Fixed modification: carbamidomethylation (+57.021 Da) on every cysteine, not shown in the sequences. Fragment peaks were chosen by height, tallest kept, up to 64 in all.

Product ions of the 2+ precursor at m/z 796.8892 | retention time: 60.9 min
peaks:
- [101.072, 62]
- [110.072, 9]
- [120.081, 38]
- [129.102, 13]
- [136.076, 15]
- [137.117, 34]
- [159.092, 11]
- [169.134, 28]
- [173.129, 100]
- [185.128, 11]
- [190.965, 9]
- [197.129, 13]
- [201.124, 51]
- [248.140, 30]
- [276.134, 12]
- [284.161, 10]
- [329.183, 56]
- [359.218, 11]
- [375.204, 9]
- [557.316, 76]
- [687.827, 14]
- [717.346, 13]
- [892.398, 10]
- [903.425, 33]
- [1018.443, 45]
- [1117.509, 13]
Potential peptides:
1. SIQFVDWCPTGFK[Label:13C(6)15N(2)] [0.99]
Chemical formula: C68[13C]6H105N15[15N]2O20S; Mass error: +3.4 ppm; Matched intensity: 84%; Bond coverage: 8 of 12; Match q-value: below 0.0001
Marked peaks: imm(Q) = 101.072, imm(F) = 120.081, y1-18 = 137.117, imm(W) = 159.092, a2 = 173.129, b2 = 201.124, internal-QF-28 = 248.140, internal-QF = 276.134, b3 = 329.183, y3 = 359.218, internal-QFV = 375.204, y5 = 557.316, y11-18(2+) = 687.827, y6 = 717.346, y7 = 903.425, y8 = 1018.443, y9 = 1117.509

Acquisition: Conditions of this sample: organism: Homo sapiens; hepatitis C virus; strain: Huh7.5; material: cell lysate streptavidin pull-down; extract: biotinylated proteins, streptavidin enrichment, in-gel trypsin digest. The peptides come from proteins digested with trypsin. Fragment spectra were generated by HCD and measured on Q Exactive.